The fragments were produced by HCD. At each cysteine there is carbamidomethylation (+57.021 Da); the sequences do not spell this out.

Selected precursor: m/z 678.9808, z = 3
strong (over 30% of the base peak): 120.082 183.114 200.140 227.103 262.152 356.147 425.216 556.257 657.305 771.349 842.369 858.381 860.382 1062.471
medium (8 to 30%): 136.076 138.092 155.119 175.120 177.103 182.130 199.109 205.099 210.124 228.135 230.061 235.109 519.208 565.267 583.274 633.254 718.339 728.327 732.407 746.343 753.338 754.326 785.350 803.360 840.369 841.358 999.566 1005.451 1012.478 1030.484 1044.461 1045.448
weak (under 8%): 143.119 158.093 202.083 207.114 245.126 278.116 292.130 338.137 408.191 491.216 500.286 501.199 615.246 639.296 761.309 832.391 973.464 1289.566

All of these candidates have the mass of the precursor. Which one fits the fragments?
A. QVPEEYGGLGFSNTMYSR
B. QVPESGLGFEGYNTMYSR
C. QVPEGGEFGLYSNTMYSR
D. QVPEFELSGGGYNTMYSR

A

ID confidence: 99%
Labelled peaks: 175.120 y1, 262.152 y2, 425.216 y3, 556.257 y4, 657.305 y5, 771.349 y6, 858.381 y7, 1005.451 y8, 1062.471 y9, 228.135 b2, 583.274 b5, 746.343 b6, 803.360 b7, 860.382 b8, 973.464 b9, 1030.484 b10, 158.093 y1-NH3, 245.126 y2-NH3, 408.191 y3-NH3, 639.296 y5-H2O, 753.338 y6-H2O, 754.326 y6-NH3, 840.369 y7-H2O, 841.358 y7-NH3, 1044.461 y9-H2O, 1045.448 y9-NH3, 210.124 b2-H2O, 565.267 b5-H2O, 728.327 b6-H2O, 785.350 b7-H2O, 842.369 b8-H2O, 1012.478 b10-H2O, 200.140 a2, 718.339 a6, 832.391 a8, 177.103 internal-GF-CO, 199.109 internal-PE-CO, 202.083 internal-SN, 205.099 internal-GF, 207.114 internal-FS-CO, 227.103 internal-PE, 235.109 internal-FS, 278.116 internal-YGG, 292.130 internal-GFS, 338.137 internal-PEE-H2O, 356.147 internal-PEE, 519.208 internal-PEEY, 633.254 internal-PEEYGG, 120.082 imm(F), 136.076 imm(Y)